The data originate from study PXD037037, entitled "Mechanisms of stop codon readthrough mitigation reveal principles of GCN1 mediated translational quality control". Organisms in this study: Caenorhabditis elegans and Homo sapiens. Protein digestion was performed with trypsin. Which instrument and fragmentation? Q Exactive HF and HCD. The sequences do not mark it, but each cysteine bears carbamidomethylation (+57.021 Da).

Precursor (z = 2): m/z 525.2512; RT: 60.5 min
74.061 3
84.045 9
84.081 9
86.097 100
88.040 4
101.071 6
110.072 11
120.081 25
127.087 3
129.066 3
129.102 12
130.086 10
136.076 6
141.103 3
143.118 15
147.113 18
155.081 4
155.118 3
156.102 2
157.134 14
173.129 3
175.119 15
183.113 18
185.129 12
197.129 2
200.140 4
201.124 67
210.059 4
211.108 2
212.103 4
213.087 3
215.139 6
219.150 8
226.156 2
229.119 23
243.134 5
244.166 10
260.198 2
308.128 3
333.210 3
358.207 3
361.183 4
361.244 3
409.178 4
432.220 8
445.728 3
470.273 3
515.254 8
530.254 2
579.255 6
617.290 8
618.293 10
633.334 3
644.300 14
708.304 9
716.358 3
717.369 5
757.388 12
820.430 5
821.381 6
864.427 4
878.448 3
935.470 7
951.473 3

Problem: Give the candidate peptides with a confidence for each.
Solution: DIIEM[Oxidation]AADR
Estimated confidence: 0.99

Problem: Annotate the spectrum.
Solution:
175.12 y1
361.18 y3
432.22 y4
579.26 y5
708.30 y6
821.38 y7
229.12 b2
515.25 y5-CH4SO
644.30 y6-CH4SO
757.39 y7-CH4SO
211.11 b2-H2O
88.04 a1
201.12 a2
215.14 int(IE-CO)
243.13 int(IE)
84.05 E-H2O immonium
86.10 L/I immonium
Further peaks fit a co-eluting peptide: IAFVSGDNPK (2+, m/z 524.28): y1 147.11, b2 185.13, y2 244.17, y3 358.21, y5 530.25, y6 617.29, y7 716.36